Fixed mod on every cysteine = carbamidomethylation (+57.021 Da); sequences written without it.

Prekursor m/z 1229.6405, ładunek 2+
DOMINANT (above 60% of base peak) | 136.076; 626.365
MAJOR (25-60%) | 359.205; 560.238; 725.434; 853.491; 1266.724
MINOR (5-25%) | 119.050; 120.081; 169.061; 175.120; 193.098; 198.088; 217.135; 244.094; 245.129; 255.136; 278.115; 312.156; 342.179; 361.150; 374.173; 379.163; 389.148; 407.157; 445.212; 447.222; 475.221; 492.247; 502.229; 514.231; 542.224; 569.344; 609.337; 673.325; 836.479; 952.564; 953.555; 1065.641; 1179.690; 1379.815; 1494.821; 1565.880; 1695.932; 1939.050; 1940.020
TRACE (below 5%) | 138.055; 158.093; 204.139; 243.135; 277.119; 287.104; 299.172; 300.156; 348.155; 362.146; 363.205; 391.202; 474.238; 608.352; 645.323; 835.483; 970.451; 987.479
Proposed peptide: EGGYLPFEADISNLVQVGPLPSR
Confidence: 99%
Chemical formula: C111H172N28O35; Bonds covered: 15 of 22; Species: Homo sapiens
Identified fragments: immonium F at 120.081 | immonium Y at 136.076 | y1-NH3 at 158.093 | b2-H2O at 169.061 | y1 at 175.120 | b3 at 244.094 | y2-NH3 at 245.129 | internal FE at 277.119 | internal GGY at 278.115 | internal ADI at 300.156 | y3-NH3 at 342.179 | internal FEA at 348.155 | y3 at 359.205 | internal PFE at 374.173 | a4 at 379.163 | b4-H2O at 389.148 | internal GGYL at 391.202 | b4 at 407.157 | internal PFEA at 445.212 | b5-H2O at 502.229 | internal PFEAD at 560.238 | y5 at 569.344 | y6-H2O at 608.352 | y6-NH3 at 609.337 | y6 at 626.365 | internal PFEADI at 673.325 | y7 at 725.434 | y8-H2O at 835.483 | y8 at 853.491 | y9 at 952.564 | y10 at 1065.641 | y11 at 1179.690 | y12 at 1266.724 | y13 at 1379.815 | y15 at 1565.880 | y18 at 1939.050

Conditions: In terms of species, the sample is from Homo sapiens. Peptides were fragmented with HCD.